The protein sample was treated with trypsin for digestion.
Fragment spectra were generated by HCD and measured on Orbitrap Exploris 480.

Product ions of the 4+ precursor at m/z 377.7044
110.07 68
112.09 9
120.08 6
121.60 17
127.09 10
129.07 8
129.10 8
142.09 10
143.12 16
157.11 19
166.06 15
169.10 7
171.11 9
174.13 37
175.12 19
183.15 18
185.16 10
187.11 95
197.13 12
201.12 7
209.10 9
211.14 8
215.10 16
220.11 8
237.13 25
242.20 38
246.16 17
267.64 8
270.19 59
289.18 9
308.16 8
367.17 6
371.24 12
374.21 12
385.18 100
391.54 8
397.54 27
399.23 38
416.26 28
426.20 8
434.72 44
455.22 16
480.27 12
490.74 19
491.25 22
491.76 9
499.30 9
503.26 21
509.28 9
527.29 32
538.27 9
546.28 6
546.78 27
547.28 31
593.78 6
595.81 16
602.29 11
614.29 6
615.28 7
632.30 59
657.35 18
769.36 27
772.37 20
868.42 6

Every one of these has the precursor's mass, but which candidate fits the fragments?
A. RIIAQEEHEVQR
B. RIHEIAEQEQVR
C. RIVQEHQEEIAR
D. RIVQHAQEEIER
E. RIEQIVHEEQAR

E.

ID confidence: 0.99
Peak assignments: H immonium (110.07), R-17 immonium (112.09), b2-17^2 (127.09), y1-18 (157.11), y1 (175.12), VH internal (237.13), a2 (242.20), y2 (246.16), b2 (270.19), a3 (371.24), y3 (374.21), y6^2 (385.18), b3 (399.23), y7-17^2 (426.20), y7^2 (434.72), a4 (499.30), y4 (503.26), b4-18 (509.28), b4 (527.29), y9-18^2 (546.28), y9-17^2 (546.78), y9-17^2+i (547.28), y5-18 (614.29), y5-17 (615.28), y5 (632.30), y6 (769.36), y7 (868.42)